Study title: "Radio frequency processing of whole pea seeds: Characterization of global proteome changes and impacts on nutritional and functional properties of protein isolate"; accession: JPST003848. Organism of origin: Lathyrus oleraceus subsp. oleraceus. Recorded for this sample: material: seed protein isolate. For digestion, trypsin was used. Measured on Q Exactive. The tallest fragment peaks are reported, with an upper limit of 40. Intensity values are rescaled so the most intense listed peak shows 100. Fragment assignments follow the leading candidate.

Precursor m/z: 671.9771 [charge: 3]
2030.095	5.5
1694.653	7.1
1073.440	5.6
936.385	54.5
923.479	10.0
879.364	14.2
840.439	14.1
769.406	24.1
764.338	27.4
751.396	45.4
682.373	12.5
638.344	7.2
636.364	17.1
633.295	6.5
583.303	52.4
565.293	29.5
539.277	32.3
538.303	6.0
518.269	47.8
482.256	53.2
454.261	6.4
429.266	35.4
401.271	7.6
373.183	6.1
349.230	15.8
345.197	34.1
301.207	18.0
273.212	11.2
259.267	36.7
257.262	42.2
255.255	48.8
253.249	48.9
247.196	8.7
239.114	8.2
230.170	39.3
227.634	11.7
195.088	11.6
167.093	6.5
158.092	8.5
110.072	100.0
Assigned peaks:
y4 518.269
y5 633.295
y6 764.338
y7 879.364
y8 936.385
y9 1073.440
b1 345.197
b2 482.256
b3 583.303
b4 682.373
b5 769.406
b6 840.439
y1-17 158.092
y3-17 373.183
b3-18 565.293
b5-18 751.396
b7-18 923.479
a2 454.261
internal HG-28 167.093
internal HG 195.088
internal HT 239.114
imm. H 110.072
cleaved tag 230.170
Ranked matches:
1. (tmt)-DHTVSATHGDMDQNTR, 0.90
Share of listed intensity explained: 63%; Backbone bonds with an ion: 12 of 15; Precursor neutral mass: 2012.909 Da